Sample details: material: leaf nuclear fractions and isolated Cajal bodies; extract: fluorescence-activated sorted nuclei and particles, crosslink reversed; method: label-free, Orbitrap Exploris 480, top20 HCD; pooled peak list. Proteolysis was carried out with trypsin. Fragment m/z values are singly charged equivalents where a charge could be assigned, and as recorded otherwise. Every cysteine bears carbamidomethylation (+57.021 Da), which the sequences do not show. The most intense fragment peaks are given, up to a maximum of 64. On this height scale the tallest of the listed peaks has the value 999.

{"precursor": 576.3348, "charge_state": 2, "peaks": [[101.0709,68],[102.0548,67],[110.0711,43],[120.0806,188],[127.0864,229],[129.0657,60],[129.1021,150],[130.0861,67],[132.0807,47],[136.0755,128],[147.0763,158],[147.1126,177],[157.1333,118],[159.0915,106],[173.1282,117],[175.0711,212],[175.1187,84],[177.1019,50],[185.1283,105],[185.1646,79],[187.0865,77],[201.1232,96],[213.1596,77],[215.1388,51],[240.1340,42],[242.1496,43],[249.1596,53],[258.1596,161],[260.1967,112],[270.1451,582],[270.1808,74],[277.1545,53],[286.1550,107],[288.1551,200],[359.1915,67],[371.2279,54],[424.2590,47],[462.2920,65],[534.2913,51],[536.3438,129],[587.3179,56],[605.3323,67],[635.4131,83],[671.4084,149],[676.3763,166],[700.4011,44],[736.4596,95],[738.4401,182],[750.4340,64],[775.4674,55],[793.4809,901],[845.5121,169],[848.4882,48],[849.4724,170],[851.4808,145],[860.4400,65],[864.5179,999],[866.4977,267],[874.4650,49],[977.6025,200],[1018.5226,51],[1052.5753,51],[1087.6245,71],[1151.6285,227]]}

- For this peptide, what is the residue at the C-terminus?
  K (lysine).

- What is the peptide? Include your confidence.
  SSLAGTVLYLK, confident, 99%

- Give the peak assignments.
  101.07 -> AG-CO internal, 129.07 -> AG internal, 129.10 -> y1-H2O, 130.09 -> y1-NH3, 136.08 -> Imm-Y, 147.08 -> a2, 147.11 -> y1, 157.13 -> LA-CO internal, 173.13 -> SL-CO internal, 175.07 -> b2, 185.13 -> LA internal, 185.16 -> VL-CO internal, 201.12 -> SL internal, 213.16 -> VL internal, 242.15 -> LAG internal, 249.16 -> LY-CO internal, 260.20 -> y2, 270.15 -> b3-H2O, 277.15 -> LY internal, 288.16 -> b3, 359.19 -> b4, 371.23 -> GTVL internal, 536.34 -> y4, 635.41 -> y5, 736.46 -> y6, 775.47 -> y7-H2O, 793.48 -> y7, 864.52 -> y8, 874.47 -> b9-H2O, 977.60 -> y9

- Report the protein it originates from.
  RNA helicase (LOC104226229, A0A1U7WCU6, Nicotiana sylvestris), residues 364 to 374 (shared; other genes: 1).

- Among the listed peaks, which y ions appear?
  y1, y2, y4, y5, y6, y7, y8 and y9.

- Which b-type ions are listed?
  b2, b3 and b4.

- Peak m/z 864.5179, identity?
  The peak at m/z 864.5179 is assigned to y8, which represents the last 8 residues (AGTVLYLK), charge 1+.